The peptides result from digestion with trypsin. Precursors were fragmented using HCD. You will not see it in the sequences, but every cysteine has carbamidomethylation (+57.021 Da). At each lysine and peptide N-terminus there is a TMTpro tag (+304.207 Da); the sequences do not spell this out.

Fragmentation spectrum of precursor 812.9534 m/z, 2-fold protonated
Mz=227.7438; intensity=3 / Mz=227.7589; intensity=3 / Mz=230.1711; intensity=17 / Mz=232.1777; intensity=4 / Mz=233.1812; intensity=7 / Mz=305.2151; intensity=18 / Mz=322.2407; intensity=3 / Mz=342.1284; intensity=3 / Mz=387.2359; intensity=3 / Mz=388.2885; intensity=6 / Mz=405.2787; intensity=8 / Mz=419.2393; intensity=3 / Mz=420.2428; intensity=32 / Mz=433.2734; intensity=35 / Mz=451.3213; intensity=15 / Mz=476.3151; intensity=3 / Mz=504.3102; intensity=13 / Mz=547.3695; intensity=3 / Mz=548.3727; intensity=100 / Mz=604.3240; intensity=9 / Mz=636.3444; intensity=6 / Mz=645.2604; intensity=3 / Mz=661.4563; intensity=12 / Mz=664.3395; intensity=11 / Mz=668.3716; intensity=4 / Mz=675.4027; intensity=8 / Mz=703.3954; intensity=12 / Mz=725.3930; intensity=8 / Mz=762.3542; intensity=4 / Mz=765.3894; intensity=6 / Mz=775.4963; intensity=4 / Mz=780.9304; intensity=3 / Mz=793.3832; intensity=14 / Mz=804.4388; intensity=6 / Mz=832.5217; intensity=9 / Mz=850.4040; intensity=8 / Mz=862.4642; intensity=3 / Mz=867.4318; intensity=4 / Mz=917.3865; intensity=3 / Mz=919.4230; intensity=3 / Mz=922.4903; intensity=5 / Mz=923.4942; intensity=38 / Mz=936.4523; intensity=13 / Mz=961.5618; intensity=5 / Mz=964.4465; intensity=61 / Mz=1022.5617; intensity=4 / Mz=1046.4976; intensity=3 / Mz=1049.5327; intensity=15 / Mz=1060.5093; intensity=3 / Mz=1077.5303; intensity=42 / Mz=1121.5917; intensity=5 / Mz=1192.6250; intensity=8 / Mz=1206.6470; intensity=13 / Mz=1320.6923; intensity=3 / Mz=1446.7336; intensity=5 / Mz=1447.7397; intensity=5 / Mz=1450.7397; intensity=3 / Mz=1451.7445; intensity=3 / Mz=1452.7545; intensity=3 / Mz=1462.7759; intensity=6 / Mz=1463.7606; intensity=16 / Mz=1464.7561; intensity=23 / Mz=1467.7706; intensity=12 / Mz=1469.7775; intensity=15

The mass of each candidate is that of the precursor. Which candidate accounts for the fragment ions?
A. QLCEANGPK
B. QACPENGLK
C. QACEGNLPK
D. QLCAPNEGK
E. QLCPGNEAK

Option C, QACEGNLPK.

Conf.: 0.99
Annotated peaks:
ion	m/z
cleaved tag	305.2151
a1	405.2787
b1	433.2734
y1	451.3213
a2	476.3151
b2	504.3102
y2	548.3727
a3	636.3444
y3	661.4563
b3	664.3395
a4	765.3894
y4	775.4963
b4	793.3832
parent-NH3(2+)	804.4388
y5	832.5217
b5	850.4040
a6	936.4523
y6	961.5618
b6	964.4465
a7	1049.5327
b7-NH3	1060.5093
b7	1077.5303
y7	1121.5917
y8	1192.6250